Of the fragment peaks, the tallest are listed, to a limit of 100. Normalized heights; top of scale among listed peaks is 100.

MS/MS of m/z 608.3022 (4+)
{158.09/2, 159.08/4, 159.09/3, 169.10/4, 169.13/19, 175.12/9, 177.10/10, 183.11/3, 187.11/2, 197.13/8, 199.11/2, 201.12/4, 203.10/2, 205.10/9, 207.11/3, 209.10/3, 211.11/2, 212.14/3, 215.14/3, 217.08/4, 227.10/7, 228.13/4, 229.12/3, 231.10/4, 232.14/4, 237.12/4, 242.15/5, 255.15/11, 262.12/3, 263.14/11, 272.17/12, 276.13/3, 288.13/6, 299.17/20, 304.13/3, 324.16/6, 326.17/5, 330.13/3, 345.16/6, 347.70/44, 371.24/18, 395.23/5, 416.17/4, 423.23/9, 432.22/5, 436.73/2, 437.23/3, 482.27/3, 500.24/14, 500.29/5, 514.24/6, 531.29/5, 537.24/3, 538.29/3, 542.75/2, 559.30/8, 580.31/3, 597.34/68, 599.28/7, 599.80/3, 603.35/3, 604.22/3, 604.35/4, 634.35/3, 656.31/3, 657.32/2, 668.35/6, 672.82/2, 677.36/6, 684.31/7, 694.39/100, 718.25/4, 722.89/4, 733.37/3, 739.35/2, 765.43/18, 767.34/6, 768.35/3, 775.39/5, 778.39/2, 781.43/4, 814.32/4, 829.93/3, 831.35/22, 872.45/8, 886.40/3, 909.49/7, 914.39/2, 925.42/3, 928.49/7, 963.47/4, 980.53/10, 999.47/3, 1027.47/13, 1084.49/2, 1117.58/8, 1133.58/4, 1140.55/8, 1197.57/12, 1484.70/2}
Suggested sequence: LNDGHFM(ox)PVLGFGTYAPPEVPR
Probability: 0.99
Modifications: oxidation on M7
Molecular formula: C112H164N28O31S
Monoisotopic mass: 2429.1838 Da
Error: -1.7 ppm
Intensity explained: 69%
Bonds covered: 16 of 21
Order taken from the database: L1-N2, D3-H5, P8-V9, G13-T14
Fragment assignments: 175.12 y1 +R, 272.17 y2 +P, 371.24 y3 +V, 500.29 y4 +E, 597.34 y5 +P, 299.17 y5(2+), 694.39 y6 +P, 347.70 y6(2+), 765.43 y7 +A, 928.49 y8 +Y, 228.13 b2 +LN, 537.24 b5 +DGH, 684.31 b6 +F, 831.35 b7 +M(ox), 416.17 b7(2+), 1027.47 b9 +PV, 514.24 b9(2+), 1140.55 b10 +L, 1197.57 b11 +G, 672.82 b12(2+) +F, 158.09 y1-NH3, 255.15 y2-NH3, 482.27 y4-H2O, 580.31 y5-NH3, 677.36 y6-NH3, 211.11 b2-NH3, 814.32 b7-NH3, 963.47 b9-CH4SO, 1133.58 b11-CH4SO, 1484.70 b14-H2O, 656.31 a6, 999.47 a9, 159.08 int(GT), 169.10 int(AP), 169.13 int(PV-CO), 177.10 int(GF-CO), 197.13 int(PV), 199.11 int(PE-CO), 201.12 int(EV-CO), 205.10 int(GF), 227.10 int(PE), 229.12 int(EV), 262.12 int(GFG), 324.16 int(PPE), 326.17 int(PEV), 423.23 int(PPEV)

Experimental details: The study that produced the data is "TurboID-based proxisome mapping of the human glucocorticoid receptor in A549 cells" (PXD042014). Organism of origin: Homo sapiens. Experimental condition: strain: A549; material: cells; extract: streptavidin pull-down of biotinylated proteins. Digested with trypsin. Which instrument and fragmentation? Q Exactive HF and HCD.